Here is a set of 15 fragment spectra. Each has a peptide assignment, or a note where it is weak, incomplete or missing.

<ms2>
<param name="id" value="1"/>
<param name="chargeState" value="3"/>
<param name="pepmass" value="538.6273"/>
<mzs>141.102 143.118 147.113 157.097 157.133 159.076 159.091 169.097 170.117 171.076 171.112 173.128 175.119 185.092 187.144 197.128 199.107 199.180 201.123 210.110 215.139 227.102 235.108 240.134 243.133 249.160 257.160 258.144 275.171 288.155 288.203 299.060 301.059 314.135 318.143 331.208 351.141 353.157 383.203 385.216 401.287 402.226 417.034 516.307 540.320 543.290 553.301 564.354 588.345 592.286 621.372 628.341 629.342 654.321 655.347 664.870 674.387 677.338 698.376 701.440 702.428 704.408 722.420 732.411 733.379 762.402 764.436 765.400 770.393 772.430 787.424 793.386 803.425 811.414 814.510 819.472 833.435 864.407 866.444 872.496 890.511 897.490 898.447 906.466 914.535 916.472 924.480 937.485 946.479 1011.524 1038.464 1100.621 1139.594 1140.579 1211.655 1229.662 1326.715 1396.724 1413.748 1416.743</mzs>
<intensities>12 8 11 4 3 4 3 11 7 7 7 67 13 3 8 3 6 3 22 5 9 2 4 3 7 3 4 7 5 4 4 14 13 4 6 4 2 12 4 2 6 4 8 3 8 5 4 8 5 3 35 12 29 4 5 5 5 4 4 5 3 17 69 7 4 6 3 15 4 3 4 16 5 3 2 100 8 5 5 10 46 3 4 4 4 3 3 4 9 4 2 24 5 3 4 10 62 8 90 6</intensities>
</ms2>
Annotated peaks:
  147.113 y(1) +K
  275.171 y(2) +Q
  772.430 y(6)
  914.535 y(7) +K[Methyl]
  1100.621 y(8) +W
  1229.662 y(9) +E
  1326.715 y(10) +P
  1413.748 y(11) +S
  201.123 b(2) +SI
  288.155 b(3) +S
  257.160 y(2)-18
  258.144 y(2)-17
  385.216 y(3)-18
  655.347 y(10)-17(2+)
  1396.724 y(11)-17
  698.376 y(11)-18(2+)
  173.128 a(2)
  314.135 SPE internal
  811.414 PEWK[Methyl]QQ internal
  159.091 Imm-W
Matches:
1. SISPEWK[Methyl]QQLQQK (90%)

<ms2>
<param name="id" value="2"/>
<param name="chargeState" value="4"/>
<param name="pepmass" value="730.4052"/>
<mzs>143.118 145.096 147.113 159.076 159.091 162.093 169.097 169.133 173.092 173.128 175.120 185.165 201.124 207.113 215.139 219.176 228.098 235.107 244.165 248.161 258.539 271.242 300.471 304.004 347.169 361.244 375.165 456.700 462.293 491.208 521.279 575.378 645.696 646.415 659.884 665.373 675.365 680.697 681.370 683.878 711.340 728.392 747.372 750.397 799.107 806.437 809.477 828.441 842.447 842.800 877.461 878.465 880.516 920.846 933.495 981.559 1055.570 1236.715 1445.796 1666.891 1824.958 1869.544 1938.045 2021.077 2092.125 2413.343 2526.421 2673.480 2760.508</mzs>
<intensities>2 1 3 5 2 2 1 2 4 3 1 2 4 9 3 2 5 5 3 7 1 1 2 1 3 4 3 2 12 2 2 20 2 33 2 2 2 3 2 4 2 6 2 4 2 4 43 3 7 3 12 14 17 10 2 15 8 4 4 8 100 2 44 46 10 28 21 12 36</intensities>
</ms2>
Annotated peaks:
  147.113 y(1) +K
  248.161 y(2) +T
  361.244 y(3) +L
  462.293 y(4) +T
  575.378 y(5) +L
  646.415 y(6) +A
  809.477 y(7) +Y
  880.516 y(8) +A
  981.559 y(9) +T
  1236.715 y(12) +AAI
  2413.343 y(25)
  2526.421 y(26) +L
  2673.480 y(27) +F
  2760.508 y(28) +S
  920.846 y(28)(3+)
  159.076 b(2) +AS
  806.437 b(17)(2+)
  877.461 b(19)(2+) +AA
  1824.958 b(20) +A
  1938.045 b(21) +I
  1055.570 b(23)(2+) +TA
  228.098 b(3)-18
  375.165 b(4)-18
  2021.077 b(22)-18
  2092.125 b(23)-18
  145.096 TA-28 internal
  173.092 TA internal
  207.113 SF-28 internal
  215.139 IT internal
  235.107 SF internal
Matches:
1. ASSFLGEK[Methyl]ASAGLLGAHAAAITAYALTLTK (70%)
2. ASSFLGE[Methyl]KASAGLLGAHAAAITAYALTLTK (15%)
3. other (15%)

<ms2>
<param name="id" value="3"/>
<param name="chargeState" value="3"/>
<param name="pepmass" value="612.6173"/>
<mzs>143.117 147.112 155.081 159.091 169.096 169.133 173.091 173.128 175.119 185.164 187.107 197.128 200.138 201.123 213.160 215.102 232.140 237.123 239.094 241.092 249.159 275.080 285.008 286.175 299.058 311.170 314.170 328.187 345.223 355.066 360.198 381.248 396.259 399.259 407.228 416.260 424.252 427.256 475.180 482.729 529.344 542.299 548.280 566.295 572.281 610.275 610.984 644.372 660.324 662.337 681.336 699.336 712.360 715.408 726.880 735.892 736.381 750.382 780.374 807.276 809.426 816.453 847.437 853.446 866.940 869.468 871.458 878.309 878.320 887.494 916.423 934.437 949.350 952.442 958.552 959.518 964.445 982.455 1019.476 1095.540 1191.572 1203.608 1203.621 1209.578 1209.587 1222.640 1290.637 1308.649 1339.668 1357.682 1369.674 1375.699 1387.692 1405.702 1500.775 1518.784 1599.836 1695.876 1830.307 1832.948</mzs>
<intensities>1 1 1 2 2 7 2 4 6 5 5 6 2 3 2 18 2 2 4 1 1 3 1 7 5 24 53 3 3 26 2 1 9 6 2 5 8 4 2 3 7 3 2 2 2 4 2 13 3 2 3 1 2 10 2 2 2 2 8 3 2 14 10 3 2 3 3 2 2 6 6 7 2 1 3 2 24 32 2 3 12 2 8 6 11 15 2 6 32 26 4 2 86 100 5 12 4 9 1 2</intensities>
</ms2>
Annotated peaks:
  175.119 y(1) +R
  232.140 y(2) +G
  345.223 y(3) +L
  416.260 y(4) +A
  529.344 y(5) +L
  644.372 y(6) +D
  715.408 y(7) +A
  816.453 y(8) +T
  887.494 y(9) +A
  275.080 b(3) +C[Carbamidomethyl]GG
  807.276 b(8)
  878.309 b(9) +A
  949.350 b(10) +A
Matches:
1. C[Carbamidomethyl]GGLSC[Carbamidomethyl]N[Deamidated]GAAATADLALGR (85%)
2. other (15%)

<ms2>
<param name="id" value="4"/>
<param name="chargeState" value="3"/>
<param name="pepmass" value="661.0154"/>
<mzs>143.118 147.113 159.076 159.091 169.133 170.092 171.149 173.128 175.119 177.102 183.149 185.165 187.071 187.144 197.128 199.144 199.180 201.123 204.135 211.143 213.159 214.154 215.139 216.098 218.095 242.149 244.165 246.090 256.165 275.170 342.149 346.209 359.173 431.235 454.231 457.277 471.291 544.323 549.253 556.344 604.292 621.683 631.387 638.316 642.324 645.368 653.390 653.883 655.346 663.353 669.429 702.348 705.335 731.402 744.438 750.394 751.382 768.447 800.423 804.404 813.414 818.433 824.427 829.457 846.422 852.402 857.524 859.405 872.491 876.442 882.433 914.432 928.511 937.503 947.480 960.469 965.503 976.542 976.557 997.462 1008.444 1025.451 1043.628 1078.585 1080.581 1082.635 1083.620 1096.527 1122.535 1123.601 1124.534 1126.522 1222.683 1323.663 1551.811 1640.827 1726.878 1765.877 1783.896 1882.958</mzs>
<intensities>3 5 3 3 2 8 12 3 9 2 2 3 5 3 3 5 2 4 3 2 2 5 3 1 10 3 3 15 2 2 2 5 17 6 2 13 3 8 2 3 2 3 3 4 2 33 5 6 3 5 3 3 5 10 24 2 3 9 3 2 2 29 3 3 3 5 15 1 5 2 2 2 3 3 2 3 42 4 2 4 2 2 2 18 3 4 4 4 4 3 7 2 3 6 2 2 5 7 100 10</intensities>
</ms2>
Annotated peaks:
  175.119 y(1) +R
  431.235 y(3) +QQ
  544.323 y(4) +I
  645.368 y(5) +T
  744.438 y(6) +V
  857.524 y(7) +L
  1043.628 y(9) +SV
  1551.811 y(14)
  199.144 b(2) +VV
  256.165 b(3) +G
  1025.451 b(11)
  1765.877 y(17)-17
  171.149 a(2)
  997.462 a(11)
  655.346 parent-17(3+)
Matches:
1. VVGSSGTQEASVLVTIQQR + a sodium ion in place of a proton (+21.982 Da) (site open) (90%)

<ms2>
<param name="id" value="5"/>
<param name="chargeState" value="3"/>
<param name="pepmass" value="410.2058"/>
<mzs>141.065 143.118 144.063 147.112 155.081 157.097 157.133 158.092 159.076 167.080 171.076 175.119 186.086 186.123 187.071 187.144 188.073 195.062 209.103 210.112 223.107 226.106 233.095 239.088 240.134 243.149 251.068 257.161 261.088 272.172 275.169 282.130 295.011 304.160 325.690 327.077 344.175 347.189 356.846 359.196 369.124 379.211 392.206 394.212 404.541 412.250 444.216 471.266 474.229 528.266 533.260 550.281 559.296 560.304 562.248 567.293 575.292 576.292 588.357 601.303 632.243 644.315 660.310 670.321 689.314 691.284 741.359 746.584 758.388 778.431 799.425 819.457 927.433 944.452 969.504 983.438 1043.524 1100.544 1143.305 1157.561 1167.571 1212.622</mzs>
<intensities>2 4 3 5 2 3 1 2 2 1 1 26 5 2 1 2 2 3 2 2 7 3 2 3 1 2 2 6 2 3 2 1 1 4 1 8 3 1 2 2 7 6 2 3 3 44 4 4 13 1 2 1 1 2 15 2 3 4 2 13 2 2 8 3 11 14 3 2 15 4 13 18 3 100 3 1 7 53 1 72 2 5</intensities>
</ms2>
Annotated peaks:
  175.119 y(1) +R
  304.160 y(2) +E
  474.229 y(4) +P[Oxidation]G
  344.175 y(6)(2+) +GR
  758.388 y(7) +A
  444.216 y(8)(2+) +E
  944.452 y(9) +G
  1043.524 y(10) +V
  1100.544 y(11) +G
  1157.561 y(12) +G
  186.086 b(3) +AGG
  670.321 y(6)-17
  741.359 y(7)-17
  927.433 y(9)-17
  158.092 a(3)
  157.097 GV internal
  159.076 GE-28 internal
  171.076 P[Oxidation]G internal
  187.071 GE internal
Matches:
1. AGGVGEAGRP[Oxidation]GER (75%)
2. other (25%)

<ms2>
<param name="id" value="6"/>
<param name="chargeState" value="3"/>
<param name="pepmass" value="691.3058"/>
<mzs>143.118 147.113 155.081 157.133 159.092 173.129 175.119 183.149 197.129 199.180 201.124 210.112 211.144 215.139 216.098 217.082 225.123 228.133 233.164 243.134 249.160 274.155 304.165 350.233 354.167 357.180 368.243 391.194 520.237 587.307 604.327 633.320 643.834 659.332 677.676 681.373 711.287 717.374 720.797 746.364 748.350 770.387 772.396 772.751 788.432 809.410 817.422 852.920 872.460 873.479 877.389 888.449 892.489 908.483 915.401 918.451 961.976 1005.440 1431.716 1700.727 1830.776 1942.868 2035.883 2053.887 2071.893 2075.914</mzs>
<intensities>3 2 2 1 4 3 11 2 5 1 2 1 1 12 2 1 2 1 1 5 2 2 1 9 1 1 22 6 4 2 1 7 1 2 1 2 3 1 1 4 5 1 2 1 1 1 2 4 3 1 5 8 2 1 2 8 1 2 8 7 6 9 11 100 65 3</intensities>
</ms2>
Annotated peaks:
  175.119 y(1) +R
  304.165 y(2) +E
  391.194 y(3) +S
  520.237 y(4) +E
  633.320 y(5) +L
  748.350 y(6) +D
  877.389 y(7) +E
  1005.440 y(8) +Q
  1700.727 y(14)
  915.401 y(15)(2+) +E
  1942.868 y(16) +L
  243.134 b(2) +EL
  225.123 b(2)-18
  354.167 b(3)-18
  215.139 a(2)
Matches:
1. ELESQISELQEDLESER with a potassium ion in place of a proton (+37.956 Da) (unlocalised) (90%)

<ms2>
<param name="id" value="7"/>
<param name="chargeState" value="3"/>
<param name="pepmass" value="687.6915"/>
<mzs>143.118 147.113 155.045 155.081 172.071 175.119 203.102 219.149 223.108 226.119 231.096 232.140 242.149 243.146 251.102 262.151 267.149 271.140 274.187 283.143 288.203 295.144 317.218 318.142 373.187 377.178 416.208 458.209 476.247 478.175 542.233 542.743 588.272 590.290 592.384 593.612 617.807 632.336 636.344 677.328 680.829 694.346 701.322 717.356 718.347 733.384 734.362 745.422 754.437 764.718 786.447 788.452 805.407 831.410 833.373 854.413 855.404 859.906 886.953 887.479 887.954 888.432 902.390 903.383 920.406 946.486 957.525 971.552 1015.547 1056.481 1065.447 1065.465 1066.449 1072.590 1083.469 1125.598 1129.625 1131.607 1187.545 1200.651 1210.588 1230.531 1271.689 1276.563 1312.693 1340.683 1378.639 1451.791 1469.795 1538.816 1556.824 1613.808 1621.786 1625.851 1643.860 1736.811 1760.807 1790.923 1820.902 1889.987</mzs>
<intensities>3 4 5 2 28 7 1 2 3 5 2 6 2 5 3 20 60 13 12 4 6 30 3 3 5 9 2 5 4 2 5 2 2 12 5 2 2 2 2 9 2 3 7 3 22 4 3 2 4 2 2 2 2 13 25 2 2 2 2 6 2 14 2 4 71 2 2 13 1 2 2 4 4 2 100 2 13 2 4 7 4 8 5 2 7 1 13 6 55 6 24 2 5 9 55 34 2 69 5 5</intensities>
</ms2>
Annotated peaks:
  147.113 y(1) +K
  317.218 y(3) +GL
  971.552 y(9)
  1072.590 y(10) +T
  1129.625 y(11) +G
  1200.651 y(12) +A
  1271.689 y(13) +A
  636.344 y(13)(2+)
  1469.795 y(15) +PT
  1556.824 y(16) +S
  1643.860 y(17) +S
  1790.923 y(18) +F
  1889.987 y(19) +V
  172.071 b(2) +GN
  271.140 b(3) +V
  1451.791 y(15)-18
  1538.816 y(16)-18
  1625.851 y(17)-18
  886.953 y(18)-18(2+)
  155.045 b(2)-17
  243.146 a(3)
  242.149 AGL internal
Matches:
1. GNVFSSPTAAGTPNK[Methyl]ETAGLK (70%)
2. GNVFSSPTAAGTPNKE[Methyl]TAGLK (15%)
3. other (15%)

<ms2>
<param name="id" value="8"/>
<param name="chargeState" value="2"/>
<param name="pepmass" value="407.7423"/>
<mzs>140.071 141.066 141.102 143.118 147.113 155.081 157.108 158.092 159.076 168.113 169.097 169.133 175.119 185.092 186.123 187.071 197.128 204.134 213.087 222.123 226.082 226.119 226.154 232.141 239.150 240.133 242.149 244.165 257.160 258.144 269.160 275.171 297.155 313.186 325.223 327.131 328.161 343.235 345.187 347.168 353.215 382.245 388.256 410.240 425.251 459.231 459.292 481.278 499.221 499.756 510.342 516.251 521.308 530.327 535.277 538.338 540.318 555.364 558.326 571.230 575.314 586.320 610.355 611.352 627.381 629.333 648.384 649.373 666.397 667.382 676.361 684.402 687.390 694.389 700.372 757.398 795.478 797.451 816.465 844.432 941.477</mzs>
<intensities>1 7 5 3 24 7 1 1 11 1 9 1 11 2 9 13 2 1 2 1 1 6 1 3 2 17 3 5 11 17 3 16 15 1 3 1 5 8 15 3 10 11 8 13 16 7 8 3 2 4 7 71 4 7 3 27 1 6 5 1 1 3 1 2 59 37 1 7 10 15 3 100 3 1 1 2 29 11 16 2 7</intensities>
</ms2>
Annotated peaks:
  147.113 y(1) +K
  204.134 y(2) +G
  275.171 y(3) +A
  388.256 y(4) +L
  558.326 y(6) +P[Oxidation]G
  186.123 b(2) +KG
  257.160 b(3) +A
  540.318 b(6) +P[Oxidation]GL
  611.352 b(7) +A
  258.144 y(3)-17
  168.113 b(2)-18
  169.097 b(2)-17
  239.150 b(3)-18
  240.133 b(3)-17
Matches:
1. KGAP[Oxidation]GLAGK (75%)
2. other (25%)

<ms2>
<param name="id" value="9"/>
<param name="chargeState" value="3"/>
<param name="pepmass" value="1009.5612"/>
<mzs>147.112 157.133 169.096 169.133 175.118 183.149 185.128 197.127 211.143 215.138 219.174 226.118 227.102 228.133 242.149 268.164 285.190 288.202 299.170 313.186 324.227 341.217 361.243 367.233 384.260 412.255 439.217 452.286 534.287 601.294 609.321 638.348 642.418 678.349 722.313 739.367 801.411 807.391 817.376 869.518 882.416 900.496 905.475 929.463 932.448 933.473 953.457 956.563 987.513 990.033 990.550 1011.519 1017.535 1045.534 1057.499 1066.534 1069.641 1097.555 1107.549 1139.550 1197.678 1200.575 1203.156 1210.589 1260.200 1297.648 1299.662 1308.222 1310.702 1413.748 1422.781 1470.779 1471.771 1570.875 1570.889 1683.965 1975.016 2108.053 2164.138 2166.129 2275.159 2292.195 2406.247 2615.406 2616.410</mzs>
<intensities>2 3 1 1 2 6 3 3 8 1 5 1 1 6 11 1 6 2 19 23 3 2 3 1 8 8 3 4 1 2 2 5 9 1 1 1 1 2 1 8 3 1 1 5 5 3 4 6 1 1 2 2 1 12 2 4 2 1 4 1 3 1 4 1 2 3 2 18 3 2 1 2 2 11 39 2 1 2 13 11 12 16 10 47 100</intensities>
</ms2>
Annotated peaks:
  147.112 y(1) +K
  361.243 y(3) +TL
  642.418 y(6) +PAI
  1570.889 y(14)
  1683.965 y(15) +I
  2164.138 y(19)
  2292.195 y(20) +Q
  1203.156 y(21)(2+) +I
  2615.406 y(23) +PL
  1308.222 y(23)(2+)
  185.128 b(2) +AI
  242.149 b(3) +G
  313.186 b(4) +A
  412.255 b(5) +V
  1045.534 y(18)-17(2+)
  2275.159 y(20)-17
  157.133 a(2)
  285.190 a(4)
  384.260 a(5)
  169.096 PA internal
  169.133 VP-28 internal
  183.149 PL-28 internal
  197.127 VP internal
  211.143 PL internal
  215.138 TL internal
  228.133 GAV internal
  268.164 AVP internal
  299.170 IQG internal
  324.227 PLI internal
  341.217 IGAV internal
  452.286 PLIQ internal
  638.348 PLIQGE internal
  2616.410 y(23) 13C
Matches:
1. AIGAVPLIQGEYMIPC[Carbamidomethyl]EK[Methyl]VSTLPAITLK (30%)
2. AIGAVPLIQGEYMIPC[Carbamidomethyl]E[Methyl]KVSTLPAITLK (5%)
3. other (65%)

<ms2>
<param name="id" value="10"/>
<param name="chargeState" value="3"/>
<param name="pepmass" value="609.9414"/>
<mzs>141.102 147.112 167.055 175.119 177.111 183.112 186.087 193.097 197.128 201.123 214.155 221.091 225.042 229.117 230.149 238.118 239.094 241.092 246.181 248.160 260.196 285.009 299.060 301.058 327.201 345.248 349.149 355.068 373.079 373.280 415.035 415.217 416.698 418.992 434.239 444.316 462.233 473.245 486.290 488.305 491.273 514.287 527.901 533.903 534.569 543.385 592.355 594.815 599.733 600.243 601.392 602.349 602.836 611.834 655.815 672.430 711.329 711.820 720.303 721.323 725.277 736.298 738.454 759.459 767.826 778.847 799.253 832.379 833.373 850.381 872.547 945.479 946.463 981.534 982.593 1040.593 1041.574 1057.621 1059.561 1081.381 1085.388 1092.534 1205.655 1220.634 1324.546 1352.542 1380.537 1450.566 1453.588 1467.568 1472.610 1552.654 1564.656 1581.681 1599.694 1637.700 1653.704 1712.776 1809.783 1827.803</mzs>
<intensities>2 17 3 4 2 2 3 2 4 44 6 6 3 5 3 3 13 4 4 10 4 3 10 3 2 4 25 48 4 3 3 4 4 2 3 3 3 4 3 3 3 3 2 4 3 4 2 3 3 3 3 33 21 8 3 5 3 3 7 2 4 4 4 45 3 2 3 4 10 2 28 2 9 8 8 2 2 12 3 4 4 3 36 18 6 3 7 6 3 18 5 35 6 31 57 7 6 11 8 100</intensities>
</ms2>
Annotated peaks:
  147.112 y(1) +K
  248.160 y(2) +T
  602.349 y(6)
  655.815 y(12)(2+)
  1599.694 y(14) +C[Carbamidomethyl]E
  533.903 y(14)(3+)
  1712.776 y(15) +I
  229.117 b(2) +DI
  1380.537 b(12)
  1467.568 b(13) +S
  230.149 y(2)-18
  711.329 y(13)-18(2+)
  711.820 y(13)-17(2+)
  1581.681 y(14)-18
  201.123 a(2)
  1352.542 a(12)
  1827.803 parent
Matches:
1. DIC[Carbamidomethyl]EEQVNSLPGSITK plus a calcium ion in place of two protons (+37.947 Da), site not determined (90%)

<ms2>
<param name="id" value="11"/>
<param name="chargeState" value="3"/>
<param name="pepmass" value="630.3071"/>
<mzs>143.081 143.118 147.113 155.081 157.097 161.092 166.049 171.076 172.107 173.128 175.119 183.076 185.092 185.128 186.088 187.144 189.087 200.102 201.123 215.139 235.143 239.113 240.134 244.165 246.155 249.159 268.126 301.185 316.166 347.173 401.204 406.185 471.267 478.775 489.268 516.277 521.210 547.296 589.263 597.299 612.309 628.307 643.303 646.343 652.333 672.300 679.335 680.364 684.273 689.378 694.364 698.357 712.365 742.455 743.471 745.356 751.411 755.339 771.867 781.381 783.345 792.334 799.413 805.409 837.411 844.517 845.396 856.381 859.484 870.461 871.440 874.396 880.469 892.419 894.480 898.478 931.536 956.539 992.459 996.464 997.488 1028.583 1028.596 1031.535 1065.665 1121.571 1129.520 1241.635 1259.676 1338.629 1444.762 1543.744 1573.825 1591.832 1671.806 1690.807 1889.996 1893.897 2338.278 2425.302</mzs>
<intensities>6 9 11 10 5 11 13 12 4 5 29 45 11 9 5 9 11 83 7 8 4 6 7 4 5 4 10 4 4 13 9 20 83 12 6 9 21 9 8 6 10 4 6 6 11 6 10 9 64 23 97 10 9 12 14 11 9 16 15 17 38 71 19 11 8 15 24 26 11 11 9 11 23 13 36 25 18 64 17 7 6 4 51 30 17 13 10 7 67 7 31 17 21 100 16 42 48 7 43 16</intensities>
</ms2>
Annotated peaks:
  175.119 y(1) +R
  246.155 y(2) +A
  471.267 y(4) +PQ
  792.334 y(7) +PGS[Phospho]
  992.459 y(9) +TV
  1129.520 y(10) +H
  643.303 y(12)(2+) +GV
  771.867 y(15)(2+) +SVA
  845.396 y(16)(2+) +F
  200.102 b(2) +AQ
  347.173 b(3) +F
  597.299 y(6)-98
  694.364 y(7)-98
  874.396 y(8)-17
  894.480 y(9)-98
  1031.535 y(10)-98
  516.277 y(10)-98(2+)
  1338.629 y(13)-18
  1444.762 y(15)-98
  1591.832 y(16)-98
  1671.806 y(16)-18
  183.076 b(2)-17
  172.107 a(2)
Matches:
1. AQFSVAGVHTVPGS[Phospho]PQAR (99%)

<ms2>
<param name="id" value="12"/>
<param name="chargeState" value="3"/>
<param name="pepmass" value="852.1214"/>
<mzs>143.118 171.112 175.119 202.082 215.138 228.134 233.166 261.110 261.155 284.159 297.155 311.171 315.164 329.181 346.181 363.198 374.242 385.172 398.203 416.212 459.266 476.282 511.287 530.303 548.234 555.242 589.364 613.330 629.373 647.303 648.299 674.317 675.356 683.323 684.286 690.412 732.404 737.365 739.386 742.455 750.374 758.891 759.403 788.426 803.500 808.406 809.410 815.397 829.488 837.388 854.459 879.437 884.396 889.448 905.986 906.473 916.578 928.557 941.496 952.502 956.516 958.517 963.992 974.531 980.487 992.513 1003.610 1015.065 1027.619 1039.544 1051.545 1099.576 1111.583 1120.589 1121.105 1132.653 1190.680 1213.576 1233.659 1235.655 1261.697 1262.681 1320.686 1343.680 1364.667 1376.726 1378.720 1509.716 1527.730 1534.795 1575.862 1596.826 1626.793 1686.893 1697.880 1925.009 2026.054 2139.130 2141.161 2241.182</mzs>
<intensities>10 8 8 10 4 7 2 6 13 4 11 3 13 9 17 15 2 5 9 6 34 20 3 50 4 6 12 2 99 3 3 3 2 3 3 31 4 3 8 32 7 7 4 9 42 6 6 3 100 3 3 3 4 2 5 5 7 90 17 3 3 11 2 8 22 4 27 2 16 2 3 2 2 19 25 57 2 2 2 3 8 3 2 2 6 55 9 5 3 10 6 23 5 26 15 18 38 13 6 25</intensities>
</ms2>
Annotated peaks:
  175.119 y(1) +R
  346.181 y(3) +NG
  459.266 y(4) +L
  530.303 y(5) +A
  629.373 y(6) +V
  742.455 y(7) +I
  829.488 y(8) +S
  928.557 y(9) +V
  1027.619 y(10) +V
  1190.680 y(11) +Y
  1596.826 y(15)
  1697.880 y(16) +T
  905.986 y(17)(2+) +L
  1925.009 y(18) +N
  2026.054 y(19) +T
  2139.130 y(20) +L
  1120.589 y(21)(2+) +T
  202.082 b(2) +NS
  315.164 b(3) +I
  416.212 b(4) +T
  958.517 b(9)
  1364.667 b(13)
  1527.730 b(14) +Y
  1626.793 b(15) +V
  1111.583 y(21)-18(2+)
  297.155 b(3)-18
  398.203 b(4)-18
  511.287 b(5)-18
  941.496 b(9)-17
  1509.716 b(14)-18
  143.118 VA-28 internal
  171.112 VA internal
  215.138 IT internal
  228.134 NL internal
  311.171 LTN-18 internal
  329.181 LTN internal
Matches:
1. NSITLTNLTPGTEYVVSIVALNGR + a sodium ion in place of a proton (+21.982 Da) (site open) (90%)

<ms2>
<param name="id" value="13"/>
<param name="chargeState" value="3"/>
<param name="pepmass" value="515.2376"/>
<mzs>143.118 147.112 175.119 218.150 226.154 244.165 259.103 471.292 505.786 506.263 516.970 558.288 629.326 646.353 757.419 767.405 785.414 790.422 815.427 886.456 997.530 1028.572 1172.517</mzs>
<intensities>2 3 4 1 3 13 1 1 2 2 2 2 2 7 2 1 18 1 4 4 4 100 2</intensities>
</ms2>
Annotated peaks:
  147.112 y(1) +K
  218.150 y(2) +A
  1172.517 y(10)
  259.103 b(3) +SGN
Matches:
1. SGNLTEDDKHNN[Deamidated]AK (45%)
2. SGNLTEDDKHN[Deamidated]NAK (30%)
3. other (25%)

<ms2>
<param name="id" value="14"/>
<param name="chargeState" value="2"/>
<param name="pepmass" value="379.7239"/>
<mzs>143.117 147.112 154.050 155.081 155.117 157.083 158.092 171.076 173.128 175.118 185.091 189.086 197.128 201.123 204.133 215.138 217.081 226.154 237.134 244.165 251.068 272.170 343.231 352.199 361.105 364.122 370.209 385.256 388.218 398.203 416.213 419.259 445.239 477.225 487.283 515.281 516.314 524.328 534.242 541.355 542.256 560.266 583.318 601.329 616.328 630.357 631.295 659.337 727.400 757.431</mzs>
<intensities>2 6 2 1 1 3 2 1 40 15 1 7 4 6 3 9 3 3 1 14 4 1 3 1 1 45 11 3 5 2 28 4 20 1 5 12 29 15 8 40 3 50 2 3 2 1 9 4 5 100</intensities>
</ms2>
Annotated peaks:
  147.112 y(1) +K
  244.165 y(2) +P
  343.231 y(3) +V
  616.328 y(6) +GTD
  416.213 b(4)
  515.281 b(5) +V
  226.154 y(2)-18
  398.203 b(4)-18
  388.218 a(4)
  487.283 a(5)
Matches:
1. K[Methyl]GTDVPK (40%)
2. other (60%)

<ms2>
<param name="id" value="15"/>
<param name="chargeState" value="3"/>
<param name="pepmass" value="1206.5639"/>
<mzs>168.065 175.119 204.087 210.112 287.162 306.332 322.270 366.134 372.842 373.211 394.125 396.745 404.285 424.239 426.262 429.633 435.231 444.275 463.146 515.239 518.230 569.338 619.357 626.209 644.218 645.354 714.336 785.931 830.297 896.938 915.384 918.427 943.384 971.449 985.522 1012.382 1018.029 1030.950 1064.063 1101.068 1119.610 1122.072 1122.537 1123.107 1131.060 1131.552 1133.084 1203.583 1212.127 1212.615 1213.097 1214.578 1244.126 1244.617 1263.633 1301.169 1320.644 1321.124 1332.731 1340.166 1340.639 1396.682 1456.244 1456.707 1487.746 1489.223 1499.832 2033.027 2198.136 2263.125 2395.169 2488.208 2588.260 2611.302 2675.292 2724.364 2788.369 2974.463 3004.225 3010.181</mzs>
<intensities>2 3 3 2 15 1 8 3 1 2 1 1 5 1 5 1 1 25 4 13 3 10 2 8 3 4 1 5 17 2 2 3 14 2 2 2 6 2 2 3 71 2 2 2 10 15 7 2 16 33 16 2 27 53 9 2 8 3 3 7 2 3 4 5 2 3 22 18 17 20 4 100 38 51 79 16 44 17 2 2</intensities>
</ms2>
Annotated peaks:
  175.119 y(1) +R
  619.357 y(5)
  645.354 y(11)(2+)
  1499.832 y(13) +PI
  785.931 y(14)(2+) +A
  2033.027 y(18)
  1131.060 y(20)(2+) +PM
  1244.126 y(22)(2+) +PE
  2588.260 y(23) +T
  2675.292 y(24) +S
  2788.369 y(25) +L
  2974.463 y(26) +W
  1487.746 y(26)(2+)
  394.125 b(3) +N[Deamidated]DY
  644.218 b(5) +SY
  830.297 b(6) +W
  943.384 b(7) +L
  1122.072 y(20)-18(2+)
  1122.537 y(20)-17(2+)
  2611.302 y(24)-64
  463.146 b(4)-18
  626.209 b(5)-18
  366.134 a(3)
  915.384 a(7)
  1131.552 y(20)(2+) 13C
  1244.617 y(22)(2+) 13C
Matches:
1. N[Deamidated]DYSYWLSTPEPMPMSM[Oxidation]APITGENIRPFISR (30%)
2. N[Deamidated]DYSYWLSTPEPMPM[Oxidation]SMAPITGENIRPFISR (30%)
3. N[Deamidated]DYSYWLSTPEPMP[Oxidation]MSMAPITGENIRPFISR (10%)
4. N[Deamidated]DYSYWLSTPEPM[Oxidation]PMSMAPITGENIRPFISR (5%)
5. other (25%)

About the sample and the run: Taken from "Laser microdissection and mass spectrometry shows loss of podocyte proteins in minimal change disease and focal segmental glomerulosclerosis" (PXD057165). In terms of species, the sample is from Homo sapiens. Proteolysis was carried out with trypsin. Note that the instrument was Q Exactive.